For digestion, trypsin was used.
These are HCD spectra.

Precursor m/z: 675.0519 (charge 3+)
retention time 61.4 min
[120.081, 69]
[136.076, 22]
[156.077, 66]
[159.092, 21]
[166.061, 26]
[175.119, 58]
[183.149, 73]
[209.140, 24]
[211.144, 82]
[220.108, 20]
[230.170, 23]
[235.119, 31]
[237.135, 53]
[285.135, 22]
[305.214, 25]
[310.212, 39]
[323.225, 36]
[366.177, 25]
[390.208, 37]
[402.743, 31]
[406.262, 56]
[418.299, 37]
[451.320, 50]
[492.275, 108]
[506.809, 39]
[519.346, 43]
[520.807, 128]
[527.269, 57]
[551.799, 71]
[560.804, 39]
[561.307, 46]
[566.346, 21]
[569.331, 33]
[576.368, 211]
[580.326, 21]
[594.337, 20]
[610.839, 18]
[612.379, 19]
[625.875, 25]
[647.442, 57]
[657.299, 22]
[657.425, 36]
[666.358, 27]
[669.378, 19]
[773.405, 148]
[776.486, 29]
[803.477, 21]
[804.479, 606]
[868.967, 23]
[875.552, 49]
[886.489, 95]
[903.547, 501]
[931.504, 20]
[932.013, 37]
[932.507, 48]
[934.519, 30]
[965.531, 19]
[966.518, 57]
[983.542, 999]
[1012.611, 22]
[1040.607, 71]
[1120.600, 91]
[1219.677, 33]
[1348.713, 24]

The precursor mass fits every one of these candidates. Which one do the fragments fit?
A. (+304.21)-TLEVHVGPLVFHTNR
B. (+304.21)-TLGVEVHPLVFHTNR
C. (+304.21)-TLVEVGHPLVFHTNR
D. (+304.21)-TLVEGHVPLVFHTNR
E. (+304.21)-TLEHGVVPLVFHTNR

Choice B ((+304.21)-TLGVEVHPLVFHTNR).

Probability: 99%
Annotated peaks:
| m/z | ion |
|---|---|
| 120.081 | immonium F |
| 175.119 | y1 |
| 183.149 | PL-CO internal |
| 209.140 | VH-CO internal |
| 211.144 | PL internal |
| 235.119 | HP internal |
| 237.135 | VH internal |
| 285.135 | FH internal |
| 305.214 | intact tag |
| 310.212 | PLV internal |
| 366.177 | EVH internal |
| 390.208 | y3 |
| 406.262 | b1 |
| 492.275 | y8²⁺ |
| 519.346 | b2 |
| 520.807 | b7²⁺ |
| 527.269 | y4 |
| 551.799 | y9-H2O²⁺ |
| 560.804 | y9²⁺ |
| 561.307 | y9²⁺ M+1 |
| 569.331 | b8²⁺ |
| 576.368 | b3 |
| 594.337 | PLVFH internal |
| 625.875 | b9²⁺ |
| 657.425 | b4-H2O |
| 669.378 | prec-NH3³⁺ |
| 773.405 | y6 |
| 776.486 | a5 |
| 804.479 | b5 |
| 875.552 | a6 |
| 886.489 | y7 |
| 903.547 | b6 |
| 965.531 | y8-H2O |
| 966.518 | y8-NH3 |
| 983.542 | y8 |
| 1012.611 | a7 |
| 1040.607 | b7 |
| 1120.600 | y9 |
| 1219.677 | y10 |
| 1348.713 | y11 |